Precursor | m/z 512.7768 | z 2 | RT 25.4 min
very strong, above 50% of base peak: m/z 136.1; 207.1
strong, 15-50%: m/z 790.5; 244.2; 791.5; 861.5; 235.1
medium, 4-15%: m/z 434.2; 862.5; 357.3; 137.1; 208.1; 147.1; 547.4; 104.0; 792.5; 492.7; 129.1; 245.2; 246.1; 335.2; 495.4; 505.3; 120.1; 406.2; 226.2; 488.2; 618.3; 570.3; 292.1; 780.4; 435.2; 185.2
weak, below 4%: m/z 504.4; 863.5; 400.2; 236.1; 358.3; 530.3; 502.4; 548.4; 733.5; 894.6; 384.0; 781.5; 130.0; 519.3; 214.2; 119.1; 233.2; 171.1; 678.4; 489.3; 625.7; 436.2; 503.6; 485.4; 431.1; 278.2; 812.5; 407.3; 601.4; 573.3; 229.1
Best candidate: YAGYNVLPK [confident, 99%]
Monoisotopic mass: 1023.5389 Da
Error: +0.1 ppm
Share of listed intensity explained: 45%
Bond coverage: 7 of 8
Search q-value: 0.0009
Source protein: SLH domain-containing protein (Ccel_3398, B8I1Q1)
Position in protein: 405-413
Measured neutral mass: 1023.539 Da
Specificity: one end was not made by the enzyme
Identified fragments: {"147.1": "y1", "207.1": "a2", "226.2": "y2-18", "235.1": "b2", "244.2": "y2", "292.1": "b3", "357.3": "y3", "358.3": "y3 M+1", "570.3": "y5", "733.5": "y6", "790.5": "y7", "791.5": "y7 M+1", "861.5": "y8", "862.5": "y8 M+1"}

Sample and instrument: The sample: organism: Ruminiclostridium cellulolyticum + Desulfovibrio vulgaris + Methanospirillum hungatei + Methanosaeta concilii; strain: H10 + Hildenborough + JF-1 + GP6; material: cells (quad-culture cell pellet); medium: modified VM medium with 10 g/L cellulose. enzyme=trypsin. Instrument: LTQ Orbitrap Elite (fragmentation by HCD). Fragment masses are of low resolution, good to about 0.5 m/z.